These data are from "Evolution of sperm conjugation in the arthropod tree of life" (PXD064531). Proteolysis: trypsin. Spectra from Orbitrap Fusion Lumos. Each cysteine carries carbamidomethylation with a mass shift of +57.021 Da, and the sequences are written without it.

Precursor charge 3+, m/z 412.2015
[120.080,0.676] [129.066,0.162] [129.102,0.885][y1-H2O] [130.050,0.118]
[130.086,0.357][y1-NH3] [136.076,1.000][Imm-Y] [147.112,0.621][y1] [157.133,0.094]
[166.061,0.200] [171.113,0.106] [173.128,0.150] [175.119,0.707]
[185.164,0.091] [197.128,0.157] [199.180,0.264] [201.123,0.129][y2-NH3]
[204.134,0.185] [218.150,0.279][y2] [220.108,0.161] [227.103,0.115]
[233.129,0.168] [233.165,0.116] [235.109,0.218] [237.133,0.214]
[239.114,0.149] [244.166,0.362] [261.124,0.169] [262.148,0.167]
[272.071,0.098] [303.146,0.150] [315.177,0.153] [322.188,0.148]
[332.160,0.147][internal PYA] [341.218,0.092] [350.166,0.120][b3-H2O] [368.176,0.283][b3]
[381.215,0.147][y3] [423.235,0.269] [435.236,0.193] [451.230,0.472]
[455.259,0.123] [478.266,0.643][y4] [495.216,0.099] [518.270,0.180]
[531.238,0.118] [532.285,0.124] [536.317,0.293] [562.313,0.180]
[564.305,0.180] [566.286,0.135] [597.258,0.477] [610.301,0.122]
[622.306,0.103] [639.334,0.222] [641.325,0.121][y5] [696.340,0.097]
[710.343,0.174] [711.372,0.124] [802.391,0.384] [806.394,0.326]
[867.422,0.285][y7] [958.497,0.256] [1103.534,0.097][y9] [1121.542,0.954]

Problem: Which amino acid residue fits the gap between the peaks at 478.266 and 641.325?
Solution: The interval measures 163.059 and matches tyrosine (Y), residue mass 163.063.

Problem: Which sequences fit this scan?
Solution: MVHPEYPYAK
Certainty: 0.99

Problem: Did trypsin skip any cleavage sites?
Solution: Missed sites: 0.

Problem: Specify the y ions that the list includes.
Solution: y1, y2, y3, y4, y5, y7 and y9.

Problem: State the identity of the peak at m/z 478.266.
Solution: The peak at m/z 478.266 is y4: the last 4 residues (PYAK), charge 1+.